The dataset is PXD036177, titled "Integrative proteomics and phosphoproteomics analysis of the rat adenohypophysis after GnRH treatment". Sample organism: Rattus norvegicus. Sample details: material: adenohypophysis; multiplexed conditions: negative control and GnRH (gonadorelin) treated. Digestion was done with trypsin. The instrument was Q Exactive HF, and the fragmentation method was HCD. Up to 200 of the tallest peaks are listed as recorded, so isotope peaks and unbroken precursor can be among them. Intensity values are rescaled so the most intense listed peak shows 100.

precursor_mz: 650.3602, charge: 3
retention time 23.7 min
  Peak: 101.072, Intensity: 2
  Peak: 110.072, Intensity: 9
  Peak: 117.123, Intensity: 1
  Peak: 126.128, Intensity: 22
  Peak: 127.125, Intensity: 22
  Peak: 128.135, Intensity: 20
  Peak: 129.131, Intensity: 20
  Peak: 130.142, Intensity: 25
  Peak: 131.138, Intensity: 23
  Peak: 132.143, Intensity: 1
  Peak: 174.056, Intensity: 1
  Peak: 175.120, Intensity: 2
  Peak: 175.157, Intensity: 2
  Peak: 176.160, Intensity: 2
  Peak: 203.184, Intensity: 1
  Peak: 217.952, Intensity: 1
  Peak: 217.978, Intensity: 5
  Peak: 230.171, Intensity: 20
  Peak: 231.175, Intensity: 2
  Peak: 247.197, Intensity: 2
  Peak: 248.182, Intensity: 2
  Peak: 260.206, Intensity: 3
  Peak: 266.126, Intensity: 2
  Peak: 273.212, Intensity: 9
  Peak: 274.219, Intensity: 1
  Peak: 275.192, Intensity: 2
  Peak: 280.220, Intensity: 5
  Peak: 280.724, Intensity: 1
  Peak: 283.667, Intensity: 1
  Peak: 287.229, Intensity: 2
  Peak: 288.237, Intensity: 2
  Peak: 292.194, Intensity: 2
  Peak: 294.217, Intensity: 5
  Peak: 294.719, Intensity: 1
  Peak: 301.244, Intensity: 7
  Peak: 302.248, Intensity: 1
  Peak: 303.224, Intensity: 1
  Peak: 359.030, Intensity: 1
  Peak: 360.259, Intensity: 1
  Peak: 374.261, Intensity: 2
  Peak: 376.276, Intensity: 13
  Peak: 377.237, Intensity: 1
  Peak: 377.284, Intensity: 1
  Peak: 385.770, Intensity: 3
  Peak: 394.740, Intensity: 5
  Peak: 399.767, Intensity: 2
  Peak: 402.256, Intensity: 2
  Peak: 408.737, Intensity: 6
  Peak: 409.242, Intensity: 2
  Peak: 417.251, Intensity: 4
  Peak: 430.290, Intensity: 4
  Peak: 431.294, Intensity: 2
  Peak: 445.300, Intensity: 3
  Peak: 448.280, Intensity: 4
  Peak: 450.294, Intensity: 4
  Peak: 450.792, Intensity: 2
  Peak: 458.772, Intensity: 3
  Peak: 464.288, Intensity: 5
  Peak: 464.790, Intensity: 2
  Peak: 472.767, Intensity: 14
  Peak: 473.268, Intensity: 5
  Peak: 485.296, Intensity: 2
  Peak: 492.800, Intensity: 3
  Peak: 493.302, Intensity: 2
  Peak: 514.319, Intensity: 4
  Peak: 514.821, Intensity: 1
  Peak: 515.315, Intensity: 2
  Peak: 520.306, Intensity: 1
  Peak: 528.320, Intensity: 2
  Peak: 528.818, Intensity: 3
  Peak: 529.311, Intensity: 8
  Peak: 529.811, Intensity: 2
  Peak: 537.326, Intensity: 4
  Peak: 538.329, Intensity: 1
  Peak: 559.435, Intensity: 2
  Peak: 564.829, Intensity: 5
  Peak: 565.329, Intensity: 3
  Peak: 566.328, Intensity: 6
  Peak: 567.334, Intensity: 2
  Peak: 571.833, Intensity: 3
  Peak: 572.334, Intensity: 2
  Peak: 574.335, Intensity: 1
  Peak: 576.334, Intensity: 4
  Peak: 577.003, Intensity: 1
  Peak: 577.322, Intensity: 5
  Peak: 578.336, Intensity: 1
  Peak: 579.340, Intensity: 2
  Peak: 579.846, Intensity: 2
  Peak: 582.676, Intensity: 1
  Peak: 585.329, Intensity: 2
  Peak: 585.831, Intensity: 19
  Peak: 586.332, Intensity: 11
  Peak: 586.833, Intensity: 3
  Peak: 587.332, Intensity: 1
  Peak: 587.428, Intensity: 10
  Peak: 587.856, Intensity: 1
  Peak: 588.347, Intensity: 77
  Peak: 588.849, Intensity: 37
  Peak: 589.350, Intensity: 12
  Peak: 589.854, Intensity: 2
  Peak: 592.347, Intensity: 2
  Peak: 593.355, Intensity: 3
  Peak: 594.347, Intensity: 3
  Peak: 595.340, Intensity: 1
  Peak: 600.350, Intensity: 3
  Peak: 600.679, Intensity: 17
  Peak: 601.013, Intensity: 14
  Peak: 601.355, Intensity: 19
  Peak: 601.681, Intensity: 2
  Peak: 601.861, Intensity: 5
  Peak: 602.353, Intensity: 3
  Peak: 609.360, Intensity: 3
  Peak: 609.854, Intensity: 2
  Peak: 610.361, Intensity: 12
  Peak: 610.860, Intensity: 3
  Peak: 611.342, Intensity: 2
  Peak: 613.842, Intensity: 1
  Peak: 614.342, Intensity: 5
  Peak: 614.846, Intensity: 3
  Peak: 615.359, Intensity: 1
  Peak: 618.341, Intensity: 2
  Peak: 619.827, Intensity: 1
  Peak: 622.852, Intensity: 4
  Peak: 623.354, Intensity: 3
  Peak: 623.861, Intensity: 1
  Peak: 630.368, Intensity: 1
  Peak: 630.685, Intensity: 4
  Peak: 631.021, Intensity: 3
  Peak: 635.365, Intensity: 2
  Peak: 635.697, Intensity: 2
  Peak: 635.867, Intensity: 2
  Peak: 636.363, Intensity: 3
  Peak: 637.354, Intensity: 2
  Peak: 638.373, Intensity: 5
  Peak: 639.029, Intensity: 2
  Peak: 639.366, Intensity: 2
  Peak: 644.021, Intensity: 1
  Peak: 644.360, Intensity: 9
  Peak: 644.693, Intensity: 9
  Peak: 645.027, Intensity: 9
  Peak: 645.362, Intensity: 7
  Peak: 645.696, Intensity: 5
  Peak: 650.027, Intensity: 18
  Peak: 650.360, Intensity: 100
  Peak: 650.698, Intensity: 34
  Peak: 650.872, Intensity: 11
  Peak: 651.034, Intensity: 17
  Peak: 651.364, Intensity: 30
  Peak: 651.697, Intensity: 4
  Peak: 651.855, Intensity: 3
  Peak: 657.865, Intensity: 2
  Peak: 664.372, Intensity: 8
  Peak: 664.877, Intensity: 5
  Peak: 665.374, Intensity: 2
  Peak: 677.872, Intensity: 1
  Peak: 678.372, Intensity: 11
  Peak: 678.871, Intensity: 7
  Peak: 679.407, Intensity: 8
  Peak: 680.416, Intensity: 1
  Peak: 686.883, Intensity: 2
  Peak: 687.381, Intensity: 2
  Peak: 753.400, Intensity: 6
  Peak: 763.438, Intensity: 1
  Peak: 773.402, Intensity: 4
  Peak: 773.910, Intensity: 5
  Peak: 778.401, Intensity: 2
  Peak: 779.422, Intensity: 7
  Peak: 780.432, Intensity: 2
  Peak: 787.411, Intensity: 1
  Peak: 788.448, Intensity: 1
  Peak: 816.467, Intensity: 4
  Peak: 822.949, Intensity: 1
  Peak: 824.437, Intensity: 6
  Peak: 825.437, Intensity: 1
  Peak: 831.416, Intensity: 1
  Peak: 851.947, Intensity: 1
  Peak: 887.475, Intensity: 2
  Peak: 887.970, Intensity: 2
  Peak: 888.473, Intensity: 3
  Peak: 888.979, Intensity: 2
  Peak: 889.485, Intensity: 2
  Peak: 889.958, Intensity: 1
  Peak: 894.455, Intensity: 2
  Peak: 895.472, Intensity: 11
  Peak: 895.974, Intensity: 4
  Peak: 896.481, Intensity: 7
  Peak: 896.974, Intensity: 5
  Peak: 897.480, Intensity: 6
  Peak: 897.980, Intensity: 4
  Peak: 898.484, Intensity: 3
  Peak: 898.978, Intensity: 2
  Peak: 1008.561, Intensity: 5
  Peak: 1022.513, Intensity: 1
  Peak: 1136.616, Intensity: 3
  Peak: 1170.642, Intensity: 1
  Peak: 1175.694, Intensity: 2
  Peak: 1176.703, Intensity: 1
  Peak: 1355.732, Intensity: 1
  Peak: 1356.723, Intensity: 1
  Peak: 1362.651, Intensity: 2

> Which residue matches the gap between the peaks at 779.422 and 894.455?
A residue mass of 115.027, that of aspartate (D), matches the observed gap of 115.033.

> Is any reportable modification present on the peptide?
Yes, list a TMT 6/10/11-plex tag on the N-terminus, a TMT 6/10/11-plex tag on K1, dioxidation on W10 and a TMT 6/10/11-plex tag on K11.

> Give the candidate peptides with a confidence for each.
* (tmt)-K(tmt)PNEGADGQW(diox)K(tmt) (0.90)

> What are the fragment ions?
precursor^3 650.360; precursor^3 M+1 650.698; precursor^3 M+3 651.364; reporter 130.142; reporter 131.138; reporter 127.125; reporter 126.128; reporter 129.131; reporter 128.135; cleaved tag 230.171; b7^2 585.831; precursor^3 M+2 651.034; y1 376.276; b7^2 M+1 586.332; b9^2 678.372; b1 587.428; precursor-H2O^3 644.360; precursor-H2O^3 M+2 645.027; precursor-H2O^3 M+1 644.693; b9^2 M+1 678.871; precursor-H2O^3 M+3 645.362; y4 779.422; b1^2 294.217; b8^2 614.342; y2-NH3 577.322; b4^2 464.288; y2-H2O 576.334; b7^2 M+2 586.833; y2 594.347; b5^2 492.800; b8^2 M+1 614.846; b6^2 M+1 528.818; y4 M+1 780.432; b4^2 M+1 464.790; imm Q 101.072; b6^2 528.320; y5 894.455; y10 1362.651; a1 559.435; cleaved tag M+1 231.175; b10-H2O^2 778.401; b5^2 M+1 493.302; b3^2 399.767; y7 1022.513; b7^2 M+3 587.332; b1^2 M+1 294.719; reporter M+1 132.143; b9 1355.732; b10^2 787.411

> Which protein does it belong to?
SERPINE1 mRNA-binding protein 1 (Serbp1, Q6AXS5), residues 309 to 319.

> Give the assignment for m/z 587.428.
The signal at m/z 587.428 corresponds to b1, namely the first residue (K), charge 1+.

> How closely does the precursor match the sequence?
The m/z calculates to 650.3614, so the error is -1.8 ppm.

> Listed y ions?
y1, y2, y4, y5, y7 and y10.